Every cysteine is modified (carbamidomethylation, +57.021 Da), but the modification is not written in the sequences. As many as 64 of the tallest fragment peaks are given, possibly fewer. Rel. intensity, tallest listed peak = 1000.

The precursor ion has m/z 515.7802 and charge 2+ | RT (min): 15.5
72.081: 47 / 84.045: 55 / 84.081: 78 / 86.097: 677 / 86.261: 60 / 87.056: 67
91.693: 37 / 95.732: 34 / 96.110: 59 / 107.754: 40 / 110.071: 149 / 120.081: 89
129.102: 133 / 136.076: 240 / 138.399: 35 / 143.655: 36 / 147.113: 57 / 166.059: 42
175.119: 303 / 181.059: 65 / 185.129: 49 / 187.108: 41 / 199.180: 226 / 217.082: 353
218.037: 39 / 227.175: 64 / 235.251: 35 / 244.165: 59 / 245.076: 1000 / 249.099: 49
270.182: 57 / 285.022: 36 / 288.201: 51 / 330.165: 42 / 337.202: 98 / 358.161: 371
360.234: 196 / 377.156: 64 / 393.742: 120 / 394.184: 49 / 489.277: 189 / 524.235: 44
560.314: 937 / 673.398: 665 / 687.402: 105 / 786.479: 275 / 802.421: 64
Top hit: DELLAEGKR
Conf.: high
Other contenders: none
PTMs: none
Calculated monoisotopic mass: 1029.5455 Da
Mass error: +0.4 ppm
Matched intensity: 75%
Cleavages seen: 6 of 8
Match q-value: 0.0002
Organism: Aspergillus brasiliensis
Neutral mass: 1029.546 Da
Fragment assignments: 84.05 -> imm. E-H2O | 84.08 -> imm. K-NH3 | 86.10 -> imm. L/I | 175.12 -> y1 | 185.13 -> internal LA | 199.18 -> internal LL-CO | 217.08 -> a2 | 227.18 -> internal LL | 245.08 -> b2 | 330.17 -> a3 | 337.20 -> y6++ | 358.16 -> b3 | 360.23 -> y3 | 393.74 -> y7++ | 489.28 -> y4 | 560.31 -> y5 | 673.40 -> y6 | 786.48 -> y7

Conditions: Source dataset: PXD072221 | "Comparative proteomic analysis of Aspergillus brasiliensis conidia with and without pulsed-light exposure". The sample was prepared from Aspergillus brasiliensis CBS 101740. Recorded for this sample: strain: CBS 101740; material: conidia; treatment: untreated control; dose: 0 J/cm2. Protease: trypsin. What were the spectra measured on? Q Exactive HF.